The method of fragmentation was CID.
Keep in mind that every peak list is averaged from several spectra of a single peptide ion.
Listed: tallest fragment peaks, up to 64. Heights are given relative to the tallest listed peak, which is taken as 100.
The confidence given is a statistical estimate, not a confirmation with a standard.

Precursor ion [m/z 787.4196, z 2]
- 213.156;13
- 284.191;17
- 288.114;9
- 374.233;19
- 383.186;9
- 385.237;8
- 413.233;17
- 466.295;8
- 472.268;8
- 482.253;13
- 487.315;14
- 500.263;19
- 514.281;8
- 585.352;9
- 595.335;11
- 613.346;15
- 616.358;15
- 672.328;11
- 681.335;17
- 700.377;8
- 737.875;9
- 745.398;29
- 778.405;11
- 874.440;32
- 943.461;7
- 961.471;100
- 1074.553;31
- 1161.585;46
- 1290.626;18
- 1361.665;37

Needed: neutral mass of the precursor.
Result 1572.825 Da; calc: (m/z − 1.00728) × 2.

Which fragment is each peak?
374.233 (y4), 487.315 (y5 +I), 616.358 (y6 +E), 745.398 (y7 +E), 874.440 (y8 +E), 961.471 (y9 +S), 1074.553 (y10 +L), 1161.585 (y11 +S), 1290.626 (y12 +E), 1361.665 (y13 +A), 681.335 (y13++), 737.875 (y14++ +I), 213.156 (b2 +VI), 284.191 (b3 +A), 413.233 (b4 +E), 500.263 (b5 +S), 613.346 (b6 +L), 700.377 (b7 +S), 943.461 (y9-H2O), 672.328 (y13-H2O++), 482.253 (b5-H2O), 595.335 (b6-H2O), 385.237 (a4), 472.268 (a5), 585.352 (a6), 778.405 (p-H2O++), 288.114 (int(AES))

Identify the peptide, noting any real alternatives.
VIAESLSEEEIGGLK (99%)

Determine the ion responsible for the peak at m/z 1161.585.
m/z 1161.585 is y11: the last 11 residues (SLSEEEIGGLK), charge 1+.

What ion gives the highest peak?
Peak m/z 961.471 -> y9: the last 9 residues (SEEEIGGLK), charge 1+.

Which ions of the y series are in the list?
y4, y5, y6, y7, y8, y9, y10, y11, y12, y13 and y14.

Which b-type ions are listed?
b2, b3, b4, b5, b6 and b7.